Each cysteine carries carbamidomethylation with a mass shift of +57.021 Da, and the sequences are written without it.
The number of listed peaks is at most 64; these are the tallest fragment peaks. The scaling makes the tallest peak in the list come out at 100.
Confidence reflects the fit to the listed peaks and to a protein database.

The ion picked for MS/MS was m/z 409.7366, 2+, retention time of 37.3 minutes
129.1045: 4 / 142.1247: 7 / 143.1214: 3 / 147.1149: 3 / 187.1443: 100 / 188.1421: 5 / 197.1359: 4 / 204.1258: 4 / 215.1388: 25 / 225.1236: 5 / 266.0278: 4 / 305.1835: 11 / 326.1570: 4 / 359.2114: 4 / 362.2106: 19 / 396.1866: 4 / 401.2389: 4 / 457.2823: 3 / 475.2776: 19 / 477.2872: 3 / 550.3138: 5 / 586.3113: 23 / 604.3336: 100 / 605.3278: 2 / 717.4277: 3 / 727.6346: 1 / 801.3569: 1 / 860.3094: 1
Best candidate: TIELGTGK
Assignment confidence: 0.99
Modified residues: none | Calculated monoisotopic mass: 817.4545 Da | Intensity explained: 87% | Bonds covered: 6 of 7 | Protein match: Vitellogenin-1 (A0A1Z5LIL2) | Organism: Ornithodoros moubata | Observed mass: 817.459 Da | Order taken from the database: T6-G7
What each peak is:
- 147.1149: y1 +K
- 305.1835: y3 +TG
- 362.2106: y4 +G
- 475.2776: y5 +L
- 604.3336: y6 +E
- 717.4277: y7 +I
- 359.2114: y7^2+
- 215.1388: b2 +TI
- 457.2823: b4 +EL
- 129.1045: y1-H2O
- 586.3113: y6-H2O
- 197.1359: b2-H2O
- 187.1443: a2
- 401.2389: precursor-NH3^2+
- 605.3278: y6 isotope

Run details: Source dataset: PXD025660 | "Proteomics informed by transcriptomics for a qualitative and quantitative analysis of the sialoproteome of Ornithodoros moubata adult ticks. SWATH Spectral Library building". The sample originates from Ornithodoros moubata. Experimental condition: material: saliva; time: adult, newly moulted, 4 months old; treatment: pilocarpine-stimulated salivation. Digestion was done with trypsin. Source instrument: TripleTOF 6600.